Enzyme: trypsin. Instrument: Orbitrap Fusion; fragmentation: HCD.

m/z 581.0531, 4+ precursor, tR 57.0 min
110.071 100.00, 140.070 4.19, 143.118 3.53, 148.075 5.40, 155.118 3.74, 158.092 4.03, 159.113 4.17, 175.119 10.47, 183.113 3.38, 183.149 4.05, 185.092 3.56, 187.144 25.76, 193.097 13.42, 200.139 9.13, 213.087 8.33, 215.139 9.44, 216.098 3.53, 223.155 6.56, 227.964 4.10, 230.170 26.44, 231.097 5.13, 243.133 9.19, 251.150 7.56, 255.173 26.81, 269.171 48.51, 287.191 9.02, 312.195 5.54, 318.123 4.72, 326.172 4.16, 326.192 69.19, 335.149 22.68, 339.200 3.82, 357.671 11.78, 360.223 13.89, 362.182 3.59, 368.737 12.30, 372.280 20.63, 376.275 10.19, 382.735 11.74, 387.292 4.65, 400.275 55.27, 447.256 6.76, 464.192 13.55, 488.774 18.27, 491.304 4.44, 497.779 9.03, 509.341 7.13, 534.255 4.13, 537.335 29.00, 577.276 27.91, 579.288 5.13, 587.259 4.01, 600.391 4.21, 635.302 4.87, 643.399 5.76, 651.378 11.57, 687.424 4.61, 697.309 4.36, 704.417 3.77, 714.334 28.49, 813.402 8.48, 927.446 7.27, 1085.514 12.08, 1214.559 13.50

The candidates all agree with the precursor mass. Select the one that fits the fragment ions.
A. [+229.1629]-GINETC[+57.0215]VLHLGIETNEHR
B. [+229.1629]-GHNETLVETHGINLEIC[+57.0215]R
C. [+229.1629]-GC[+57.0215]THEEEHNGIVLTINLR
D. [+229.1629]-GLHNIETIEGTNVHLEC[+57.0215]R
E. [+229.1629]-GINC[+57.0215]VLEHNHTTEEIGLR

D, which is [+229.1629]-GLHNIETIEGTNVHLEC[+57.0215]R.

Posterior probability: 99%
What each peak is: 175.12 y1+, 335.15 y2+, 464.19 y3+, 577.28 y4+, 714.33 y5+, 357.67 y5++, 813.40 y6+, 927.45 y7+, 1085.51 y9+, 1214.56 y10+, 287.19 b1+, 400.28 b2+, 537.34 b3+, 269.17 b3++, 651.38 b4+, 326.19 b4++, 382.74 b5++, 447.26 b6++, 497.78 b7++, 158.09 y1-NH3+, 318.12 y2-NH3+, 697.31 y5-NH3+, 534.26 y9-H2O++, 488.77 b7-H2O++, 372.28 a2+, 509.34 a3+, 187.14 internal-TI-CO, 213.09 internal-ET-H2O, 215.14 internal-TI, 216.10 internal-TN, 223.16 internal-LH-CO, 231.10 internal-ET, 243.13 internal-IE, 251.15 internal-LH, 110.07 imm. H, 230.17 whole tag